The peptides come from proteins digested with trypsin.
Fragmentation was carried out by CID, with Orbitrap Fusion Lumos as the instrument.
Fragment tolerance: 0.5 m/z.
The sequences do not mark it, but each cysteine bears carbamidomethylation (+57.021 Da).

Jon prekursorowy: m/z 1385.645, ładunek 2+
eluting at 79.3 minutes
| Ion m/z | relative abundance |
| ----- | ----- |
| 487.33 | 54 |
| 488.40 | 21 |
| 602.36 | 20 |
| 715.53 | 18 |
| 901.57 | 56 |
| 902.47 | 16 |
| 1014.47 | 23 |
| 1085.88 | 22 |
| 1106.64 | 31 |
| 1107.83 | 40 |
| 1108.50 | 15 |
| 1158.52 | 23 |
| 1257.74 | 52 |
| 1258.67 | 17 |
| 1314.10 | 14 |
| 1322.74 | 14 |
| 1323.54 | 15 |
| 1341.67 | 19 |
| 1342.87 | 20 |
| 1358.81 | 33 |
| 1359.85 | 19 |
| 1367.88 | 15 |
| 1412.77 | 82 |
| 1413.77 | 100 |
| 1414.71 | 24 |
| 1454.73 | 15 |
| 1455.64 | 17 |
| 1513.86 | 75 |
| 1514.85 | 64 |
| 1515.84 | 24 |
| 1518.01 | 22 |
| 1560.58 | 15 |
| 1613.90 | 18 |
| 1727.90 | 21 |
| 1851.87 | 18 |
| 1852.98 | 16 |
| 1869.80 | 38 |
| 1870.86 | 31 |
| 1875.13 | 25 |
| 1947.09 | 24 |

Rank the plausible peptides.
NVDAFYDAFDVTPDDALWLDPSQR
Assignment confidence: 0.90
Close rivals: nothing close

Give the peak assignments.
- 487.33: y4
- 602.36: y5
- 715.53: y6
- 901.57: y7
- 1014.47: y8
- 1085.88: y9
- 1412.77: y12
- 1513.86: y13
- 1727.90: y15
- 1875.13: y16
- 1158.52: b10
- 1257.74: b11
- 1358.81: b12
- 1455.64: b13
- 1869.80: b17
- 1341.67: b12-NH3
- 1851.87: b17-H2O
- 488.40: y4 M+1
- 902.47: y7 M+1
- 1258.67: b11 M+1
- 1342.87: b12-NH3 M+1
- 1359.85: b12 M+1
- 1514.85: y13 M+1
- 1852.98: b17-H2O M+1
- 1870.86: b17 M+1

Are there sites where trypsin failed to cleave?
None were missed.